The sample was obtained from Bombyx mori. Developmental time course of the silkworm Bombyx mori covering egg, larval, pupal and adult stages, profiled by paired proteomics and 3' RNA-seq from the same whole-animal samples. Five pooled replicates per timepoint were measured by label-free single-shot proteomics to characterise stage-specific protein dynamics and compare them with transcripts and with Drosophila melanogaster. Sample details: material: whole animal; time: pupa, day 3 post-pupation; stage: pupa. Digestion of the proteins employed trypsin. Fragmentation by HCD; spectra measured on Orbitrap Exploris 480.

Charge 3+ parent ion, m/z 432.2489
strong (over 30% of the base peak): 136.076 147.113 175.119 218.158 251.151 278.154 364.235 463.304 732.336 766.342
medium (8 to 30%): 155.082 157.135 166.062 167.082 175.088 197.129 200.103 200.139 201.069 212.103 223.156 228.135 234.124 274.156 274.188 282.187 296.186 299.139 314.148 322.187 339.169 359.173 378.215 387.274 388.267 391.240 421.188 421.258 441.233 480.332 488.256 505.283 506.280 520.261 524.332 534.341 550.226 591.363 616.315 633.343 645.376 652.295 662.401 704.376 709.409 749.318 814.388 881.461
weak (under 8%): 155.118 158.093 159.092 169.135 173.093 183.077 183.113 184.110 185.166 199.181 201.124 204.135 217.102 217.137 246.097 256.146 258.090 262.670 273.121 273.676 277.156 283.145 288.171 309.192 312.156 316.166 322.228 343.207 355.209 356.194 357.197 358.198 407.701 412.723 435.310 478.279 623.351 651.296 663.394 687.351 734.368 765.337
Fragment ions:
* 147.113 = y1+ +K
* 278.154 = y2+ +M
* 391.240 = y3+ +L
* 505.283 = y4+ +N
* 633.343 = y5+ +Q
* 704.376 = y6+ +A
* 251.151 = b2+ +IH
* 364.235 = b3+ +L
* 463.304 = b4+ +V
* 591.363 = b5+ +Q
* 296.186 = b5++
* 662.401 = b6+ +A
* 488.256 = y4-NH3+
* 616.315 = y5-NH3+
* 687.351 = y6-NH3+
* 645.376 = b6-NH3+
* 223.156 = a2+
* 435.310 = a4+
* 314.148 = internal-AQN
* 356.194 = internal-QNL
* 359.173 = internal-NLM
* 478.279 = internal-HLVQ
Rank 1: IHLVQAQNLMK
Reliability: 99%
Modified residues: none; Formula: C57H99N17O15S; Bonds covered: 9 of 10; Precursor neutral mass: 1293.725 Da; Residues whose order the peaks leave open: I1-H2